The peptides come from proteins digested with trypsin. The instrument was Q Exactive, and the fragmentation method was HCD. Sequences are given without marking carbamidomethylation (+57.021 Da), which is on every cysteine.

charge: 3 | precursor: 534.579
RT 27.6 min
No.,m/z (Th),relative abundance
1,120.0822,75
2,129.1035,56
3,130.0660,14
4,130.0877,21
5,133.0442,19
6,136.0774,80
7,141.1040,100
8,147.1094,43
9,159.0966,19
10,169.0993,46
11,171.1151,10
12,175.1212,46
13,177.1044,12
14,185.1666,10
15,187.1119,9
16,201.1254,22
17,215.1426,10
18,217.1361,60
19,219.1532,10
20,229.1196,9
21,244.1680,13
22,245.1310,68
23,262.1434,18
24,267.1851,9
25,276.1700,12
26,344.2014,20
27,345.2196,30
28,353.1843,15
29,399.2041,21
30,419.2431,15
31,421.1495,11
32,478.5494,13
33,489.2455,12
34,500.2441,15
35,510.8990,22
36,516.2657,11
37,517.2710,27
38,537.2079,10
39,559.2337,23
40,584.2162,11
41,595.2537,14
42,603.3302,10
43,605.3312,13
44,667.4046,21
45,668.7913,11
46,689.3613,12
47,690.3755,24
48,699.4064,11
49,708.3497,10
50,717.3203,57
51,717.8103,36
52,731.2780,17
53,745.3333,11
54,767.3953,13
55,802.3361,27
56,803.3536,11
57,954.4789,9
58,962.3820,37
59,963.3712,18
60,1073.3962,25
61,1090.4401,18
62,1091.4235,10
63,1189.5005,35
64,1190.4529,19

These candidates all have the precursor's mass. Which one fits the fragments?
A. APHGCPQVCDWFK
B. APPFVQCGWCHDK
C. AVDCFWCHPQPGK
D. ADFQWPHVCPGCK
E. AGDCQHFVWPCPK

B fits best.

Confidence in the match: 0.99
What each peak is:
262.1434: y2
399.2041: y3
559.2337: y4
802.3361: y6
962.3820: y7
1090.4401: y8
1189.5005: y9
595.2537: y9(2+)
668.7913: y10(2+)
717.3203: y11(2+)
478.5494: y11(3+)
510.8990: y12(3+)
169.0993: b2
129.1035: y1-H2O
130.0877: y1-NH3
1073.3962: y8-NH3
537.2079: y8-NH3(2+)
141.1040: a2
344.2014: internal-PFV
120.0822: imm. F
133.0442: imm. C(cam)
159.0966: imm. W